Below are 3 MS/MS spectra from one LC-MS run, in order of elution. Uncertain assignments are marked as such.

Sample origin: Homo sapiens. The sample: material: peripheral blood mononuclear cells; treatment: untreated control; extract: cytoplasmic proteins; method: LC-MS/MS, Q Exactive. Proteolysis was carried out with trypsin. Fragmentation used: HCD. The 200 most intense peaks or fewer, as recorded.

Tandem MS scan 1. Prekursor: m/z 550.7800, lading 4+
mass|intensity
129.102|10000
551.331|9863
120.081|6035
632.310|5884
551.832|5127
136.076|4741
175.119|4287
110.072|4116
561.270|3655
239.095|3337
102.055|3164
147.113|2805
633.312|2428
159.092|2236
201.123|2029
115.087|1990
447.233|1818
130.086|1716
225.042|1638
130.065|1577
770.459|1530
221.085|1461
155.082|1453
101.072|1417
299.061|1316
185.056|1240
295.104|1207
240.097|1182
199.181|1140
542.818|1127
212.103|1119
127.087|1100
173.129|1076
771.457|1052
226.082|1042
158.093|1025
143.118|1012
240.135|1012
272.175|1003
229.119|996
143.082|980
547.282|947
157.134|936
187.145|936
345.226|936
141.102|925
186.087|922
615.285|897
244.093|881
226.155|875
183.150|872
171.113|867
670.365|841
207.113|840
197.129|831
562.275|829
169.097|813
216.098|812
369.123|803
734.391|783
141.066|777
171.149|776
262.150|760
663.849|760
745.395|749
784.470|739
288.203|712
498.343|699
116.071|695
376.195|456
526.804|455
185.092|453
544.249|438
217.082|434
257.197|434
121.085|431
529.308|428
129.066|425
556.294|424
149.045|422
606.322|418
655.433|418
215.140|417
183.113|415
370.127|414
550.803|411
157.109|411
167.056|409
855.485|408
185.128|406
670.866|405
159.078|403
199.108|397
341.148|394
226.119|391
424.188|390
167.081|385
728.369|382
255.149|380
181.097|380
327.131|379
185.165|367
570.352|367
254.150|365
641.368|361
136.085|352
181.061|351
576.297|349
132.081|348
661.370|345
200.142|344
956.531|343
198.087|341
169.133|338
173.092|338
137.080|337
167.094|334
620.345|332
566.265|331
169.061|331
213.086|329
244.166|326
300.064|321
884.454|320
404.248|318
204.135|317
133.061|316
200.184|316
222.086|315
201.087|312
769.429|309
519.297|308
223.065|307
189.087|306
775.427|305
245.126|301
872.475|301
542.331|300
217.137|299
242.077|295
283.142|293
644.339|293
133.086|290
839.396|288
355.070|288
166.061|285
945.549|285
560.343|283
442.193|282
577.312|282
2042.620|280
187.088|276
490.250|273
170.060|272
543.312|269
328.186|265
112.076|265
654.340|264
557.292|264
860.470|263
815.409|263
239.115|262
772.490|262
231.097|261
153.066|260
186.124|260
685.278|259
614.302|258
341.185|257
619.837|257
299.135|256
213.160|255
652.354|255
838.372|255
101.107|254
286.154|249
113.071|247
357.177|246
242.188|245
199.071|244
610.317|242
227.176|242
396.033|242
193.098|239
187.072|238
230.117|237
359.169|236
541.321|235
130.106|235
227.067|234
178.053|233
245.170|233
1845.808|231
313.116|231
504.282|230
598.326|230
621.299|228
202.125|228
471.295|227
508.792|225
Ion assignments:
* 101.107 = a1+
* 102.055 = Imm-E
* 129.102 = b2++
* 157.109 = y1-H2O+
* 158.093 = y1-NH3+
* 159.092 = Imm-W
* 175.119 = y1+
* 245.126 = y2-NH3+
* 257.197 = b2+
* 262.150 = y2+
* 328.186 = b8+++
* 357.177 = int(NEI)
* 359.169 = y3-NH3+
* 376.195 = y3+
* 447.233 = y4+
* 544.249 = y5-NH3+
* 547.282 = b14+++
* 556.294 = b9++
* 561.270 = y5+
* 562.275 = y5+ isotope
* 614.302 = y6-H2O+
* 615.285 = y6-NH3+
* 632.310 = y6+
* 633.312 = y6+ isotope
* 655.433 = b5+
* 663.849 = b11++
* 728.369 = b12++
* 745.395 = y7+
* 770.459 = b6+
* 771.457 = b6+ isotope
Suggested sequence: KKVWLDPN[+0.9840]ETNEIANANSR, 65% / KKVWLDPNETN[+0.9840]EIANANSR, 30%
Source protein: Large ribosomal subunit protein eL19 (RPL19, P84098); Protein positions: 20-38

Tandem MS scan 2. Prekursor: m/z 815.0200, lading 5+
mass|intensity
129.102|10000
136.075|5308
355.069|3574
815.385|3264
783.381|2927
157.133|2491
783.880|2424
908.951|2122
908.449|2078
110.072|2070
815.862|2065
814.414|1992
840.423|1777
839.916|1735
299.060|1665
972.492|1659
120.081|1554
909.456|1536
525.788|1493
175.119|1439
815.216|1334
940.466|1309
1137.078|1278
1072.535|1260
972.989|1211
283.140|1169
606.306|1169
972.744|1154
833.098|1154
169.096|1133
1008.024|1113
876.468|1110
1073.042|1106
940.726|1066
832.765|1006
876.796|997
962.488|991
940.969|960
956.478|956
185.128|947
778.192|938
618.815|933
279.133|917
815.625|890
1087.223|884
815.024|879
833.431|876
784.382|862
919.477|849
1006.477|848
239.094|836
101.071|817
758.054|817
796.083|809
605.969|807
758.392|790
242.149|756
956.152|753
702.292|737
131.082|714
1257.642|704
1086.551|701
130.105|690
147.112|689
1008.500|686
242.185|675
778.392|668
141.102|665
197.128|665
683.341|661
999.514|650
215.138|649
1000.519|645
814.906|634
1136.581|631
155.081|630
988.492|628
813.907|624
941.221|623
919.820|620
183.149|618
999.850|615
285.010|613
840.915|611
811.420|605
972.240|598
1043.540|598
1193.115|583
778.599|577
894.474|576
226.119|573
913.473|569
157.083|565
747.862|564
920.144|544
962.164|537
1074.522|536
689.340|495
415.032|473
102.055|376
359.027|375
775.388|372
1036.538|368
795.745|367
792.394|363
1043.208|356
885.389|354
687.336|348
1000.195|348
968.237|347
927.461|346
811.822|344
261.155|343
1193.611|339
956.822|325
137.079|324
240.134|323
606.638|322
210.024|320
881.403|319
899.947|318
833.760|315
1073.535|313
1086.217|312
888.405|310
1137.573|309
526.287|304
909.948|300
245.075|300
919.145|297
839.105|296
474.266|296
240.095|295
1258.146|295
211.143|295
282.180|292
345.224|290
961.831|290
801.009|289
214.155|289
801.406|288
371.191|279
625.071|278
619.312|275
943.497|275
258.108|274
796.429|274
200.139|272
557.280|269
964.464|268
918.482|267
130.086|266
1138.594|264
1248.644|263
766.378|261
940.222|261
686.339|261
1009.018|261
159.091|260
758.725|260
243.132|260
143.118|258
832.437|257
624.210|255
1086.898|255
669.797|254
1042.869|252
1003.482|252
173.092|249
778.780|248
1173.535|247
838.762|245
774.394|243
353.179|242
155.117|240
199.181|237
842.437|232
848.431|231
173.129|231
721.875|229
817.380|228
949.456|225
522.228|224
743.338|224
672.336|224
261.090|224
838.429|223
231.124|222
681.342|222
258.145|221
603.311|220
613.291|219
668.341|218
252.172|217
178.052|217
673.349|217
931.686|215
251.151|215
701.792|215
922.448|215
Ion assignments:
* 101.071 = Imm-Q
* 102.055 = Imm-E
* 110.072 = Imm-H
* 136.075 = Imm-Y
* 137.079 = Imm-Y isotope
* 157.133 = a2+
* 175.119 = y1+
* 185.128 = b2+
* 200.139 = int(AK)
* 214.155 = int(LQ-CO)
* 215.138 = int(EL-CO)
* 240.095 = int(QE-H2O)
* 240.134 = int(EK-H2O)
* 242.149 = int(LQ)
* 242.185 = int(LK)
* 243.132 = int(EL)
* 245.075 = int(DE)
* 251.151 = int(HI)
* 258.108 = int(QE)
* 258.145 = int(EK)
* 261.090 = int(ME)
* 345.224 = y3+
* 353.179 = int(ELQ-H2O)
* 371.191 = int(ELQ)
* 474.266 = y4+
* 525.788 = y8++
* 526.287 = y8++ isotope
* 603.311 = y5+
* 605.969 = y15+++
* 606.306 = y15+++ isotope
* 606.638 = y15+++ 2nd isotope
* 618.815 = y10++
* 619.312 = y10++ isotope
* 683.341 = y11++
* 686.339 = b6+
* 747.862 = y12++
* 758.054 = y19+++
* 758.392 = y19+++ isotope
* 758.725 = y19+++ 2nd isotope
* 766.378 = y6+
* 778.192 = y32^5
* 778.392 = y32^5 isotope
* 778.599 = y32^5 2nd isotope
* 783.381 = y13++
* 783.880 = y13++ isotope
* 784.382 = y13++ 2nd isotope
* 795.745 = y20+++
* 796.083 = y20+++ isotope
* 796.429 = b7-H2O+
* 811.420 = precursor-H2O^5
* 839.916 = y14++
* 840.423 = y14++ isotope
* 876.468 = y22+++
* 876.796 = y22+++ isotope
* 894.474 = y7+
* 899.947 = y15-NH3++
* 908.449 = y15++
* 908.951 = y15++ isotope
* 909.456 = y15++ 2nd isotope
* 919.477 = y23+++
* 927.461 = b8-H2O+
* 972.492 = y16++
* 972.989 = y16++ isotope
* 999.514 = y17-NH3++
* 1008.024 = y17++
* 1042.869 = y26+++
* 1043.208 = y26+++ isotope
* 1043.540 = y26+++ 2nd isotope
* 1072.535 = y18++
* 1073.042 = y18++ isotope
* 1073.535 = y18++ 2nd isotope
* 1074.522 = b9+
* 1086.551 = y27+++
* 1136.581 = y19++
* 1137.078 = y19++ isotope
* 1137.573 = y19++ 2nd isotope
* 1193.115 = y20++
* 1193.611 = y20++ isotope
* 1248.644 = y21-H2O++
* 1257.642 = y21++
* 1258.146 = y21++ isotope
Suggested sequence: ALKDEEKMELQEIQ[+0.9840]LKEAKHIAEEADRKYEEVAR, 70% / ALKDEEKMELQ[+0.9840]EIQLKEAKHIAEEADRKYEEVAR, 20% / ALKDEEKMELQEIQLKEAKHIAEEADRKYEEVAR selected as M+1, 10%
Source protein: Tropomyosin alpha-3 chain (TPM3, P06753); Protein positions: 135-168

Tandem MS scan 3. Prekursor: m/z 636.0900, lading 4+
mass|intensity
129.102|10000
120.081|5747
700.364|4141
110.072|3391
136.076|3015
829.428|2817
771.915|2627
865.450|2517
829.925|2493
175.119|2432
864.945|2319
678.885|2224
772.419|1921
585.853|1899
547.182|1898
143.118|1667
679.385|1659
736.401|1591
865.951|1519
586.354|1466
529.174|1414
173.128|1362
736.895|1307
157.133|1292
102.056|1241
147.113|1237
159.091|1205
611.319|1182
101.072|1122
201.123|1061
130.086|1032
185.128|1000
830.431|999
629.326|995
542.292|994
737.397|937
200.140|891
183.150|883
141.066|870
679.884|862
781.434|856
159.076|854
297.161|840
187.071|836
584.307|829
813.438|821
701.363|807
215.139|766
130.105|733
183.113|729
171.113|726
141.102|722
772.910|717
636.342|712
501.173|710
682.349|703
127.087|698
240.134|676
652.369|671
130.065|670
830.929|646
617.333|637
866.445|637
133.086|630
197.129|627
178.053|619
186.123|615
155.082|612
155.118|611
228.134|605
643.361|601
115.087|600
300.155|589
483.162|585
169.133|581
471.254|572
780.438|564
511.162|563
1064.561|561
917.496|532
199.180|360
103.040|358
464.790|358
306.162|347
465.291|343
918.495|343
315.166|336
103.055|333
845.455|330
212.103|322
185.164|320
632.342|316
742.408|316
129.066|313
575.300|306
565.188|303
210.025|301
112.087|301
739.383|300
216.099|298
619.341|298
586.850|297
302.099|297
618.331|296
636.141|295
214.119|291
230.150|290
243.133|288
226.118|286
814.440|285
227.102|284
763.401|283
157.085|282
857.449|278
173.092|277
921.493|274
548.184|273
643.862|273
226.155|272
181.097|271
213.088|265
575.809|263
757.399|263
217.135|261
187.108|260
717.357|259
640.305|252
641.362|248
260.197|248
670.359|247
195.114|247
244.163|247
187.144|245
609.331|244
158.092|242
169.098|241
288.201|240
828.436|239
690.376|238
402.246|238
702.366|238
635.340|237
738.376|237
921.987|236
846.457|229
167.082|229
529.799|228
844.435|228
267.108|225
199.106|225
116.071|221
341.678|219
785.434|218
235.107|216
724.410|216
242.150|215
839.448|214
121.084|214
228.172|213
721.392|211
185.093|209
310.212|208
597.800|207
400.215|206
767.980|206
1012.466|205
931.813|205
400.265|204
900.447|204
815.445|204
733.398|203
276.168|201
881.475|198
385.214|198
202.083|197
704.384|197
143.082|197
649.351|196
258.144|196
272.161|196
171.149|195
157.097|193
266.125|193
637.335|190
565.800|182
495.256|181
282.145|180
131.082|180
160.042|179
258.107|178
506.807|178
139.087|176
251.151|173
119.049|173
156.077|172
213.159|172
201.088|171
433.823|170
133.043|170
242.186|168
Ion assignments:
* 102.056 = Imm-E
* 112.087 = Imm-R-NH3
* 158.092 = y1-NH3+
* 175.119 = y1+
* 183.113 = b2-NH3+
* 200.140 = b2+
* 214.119 = int(AAA)
* 258.107 = int(ADA)
* 272.161 = int(SAL)
* 288.201 = y2+
* 300.155 = int(LAD)
* 302.099 = int(DAD)
* 306.162 = b7-H2O++
* 315.166 = b7++
* 341.678 = b8-H2O++
* 385.214 = y3-NH3+
* 400.215 = b4+
* 400.265 = y6++
* 402.246 = y3+
* 464.790 = y7++
* 465.291 = y7++ isotope
* 471.254 = b5+
* 542.292 = b6+
* 585.853 = y9++
* 586.354 = y9++ isotope
* 611.319 = b7-H2O+
* 629.326 = b7+
* 643.361 = y10++
* 643.862 = y10++ isotope
* 678.885 = y11++
* 679.385 = y11++ isotope
* 679.884 = y11++ 2nd isotope
* 682.349 = b8-H2O+
* 700.364 = b8+
* 701.363 = b8+ isotope
* 702.366 = b8+ 2nd isotope
* 736.401 = y12++
* 763.401 = y13-NH3++
* 771.915 = y13++
* 772.419 = y13++ isotope
* 813.438 = b9+
* 814.440 = b9+ isotope
* 815.445 = b9+ 2nd isotope
* 829.428 = y14++
* 829.925 = y14++ isotope
* 830.431 = y14++ 2nd isotope
* 830.929 = y14++ 3rd isotope
* 864.945 = y15++
* 865.450 = y15++ isotope
* 865.951 = y15++ 2nd isotope
* 866.445 = y15++ 3rd isotope
* 921.493 = y16++
* 921.987 = y16++ isotope
Suggested sequence: KAEAAASALADADADLEERLKNLR, 99%
PTMs: none; Elemental formula: C106H181N33O39; Backbone bonds with an ion: 18 of 23; Source protein: Charged multivesicular body protein 2a (CHMP2A, O43633); Protein positions: 197-220; Stretches of unproven order: K1-A2, E3-A4, L16-E17, R19-K21